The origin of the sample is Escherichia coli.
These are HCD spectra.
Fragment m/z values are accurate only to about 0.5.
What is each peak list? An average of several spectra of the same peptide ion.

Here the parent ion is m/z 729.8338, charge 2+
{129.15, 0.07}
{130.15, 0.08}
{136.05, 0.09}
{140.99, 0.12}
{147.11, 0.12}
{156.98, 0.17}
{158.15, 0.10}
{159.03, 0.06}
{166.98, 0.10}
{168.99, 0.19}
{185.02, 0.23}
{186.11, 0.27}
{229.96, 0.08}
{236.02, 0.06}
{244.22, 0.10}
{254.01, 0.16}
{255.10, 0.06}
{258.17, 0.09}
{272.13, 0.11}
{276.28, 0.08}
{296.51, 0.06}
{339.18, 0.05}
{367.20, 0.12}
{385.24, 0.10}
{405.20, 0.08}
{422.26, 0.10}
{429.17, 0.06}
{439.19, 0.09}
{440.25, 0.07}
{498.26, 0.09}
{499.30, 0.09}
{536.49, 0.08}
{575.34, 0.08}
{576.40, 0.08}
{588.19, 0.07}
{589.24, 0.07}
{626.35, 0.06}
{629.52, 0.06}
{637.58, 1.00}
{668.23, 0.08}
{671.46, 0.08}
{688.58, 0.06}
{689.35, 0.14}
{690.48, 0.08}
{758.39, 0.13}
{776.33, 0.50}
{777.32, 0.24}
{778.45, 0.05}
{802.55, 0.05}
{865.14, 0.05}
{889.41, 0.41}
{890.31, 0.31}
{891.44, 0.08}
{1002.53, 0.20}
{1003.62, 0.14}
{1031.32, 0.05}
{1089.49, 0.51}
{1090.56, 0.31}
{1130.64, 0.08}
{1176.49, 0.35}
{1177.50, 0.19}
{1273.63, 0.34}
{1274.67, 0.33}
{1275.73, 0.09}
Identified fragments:
  147.11 y1
  276.28 y2
  588.19 y4
  689.35 y5
  776.33 y6
  889.41 y7
  1002.53 y8
  1089.49 y9
  1176.49 y10
  1273.63 y11
  637.58 y11(2+)
  186.11 b2
  129.15 y1-H2O
  130.15 y1-NH3
  258.17 y2-H2O
  422.26 y3-NH3
  758.39 y6-H2O
  536.49 y9-H2O(2+)
  168.99 b2-NH3
  429.17 a5
  439.19 b5-H2O or y3
  136.05 Imm-Y
  690.48 y5 iso1
  777.32 y6 iso1
  1003.62 y8 iso1
  1090.56 y9 iso1
  1177.50 y10 iso1
  1274.67 y11 iso1
Putative IDs:
1. ANPSSLLSTC[Methylthio]YEK 0.99
PTMs: methylthio (MMTS) blocking on C10; Formula: C61H99N15O22S2; Explained intensity: 65%; Protein: Dipeptide and tripeptide permease A (dtpA, P77304); Position in protein: 131-143; Taxon: Escherichia coli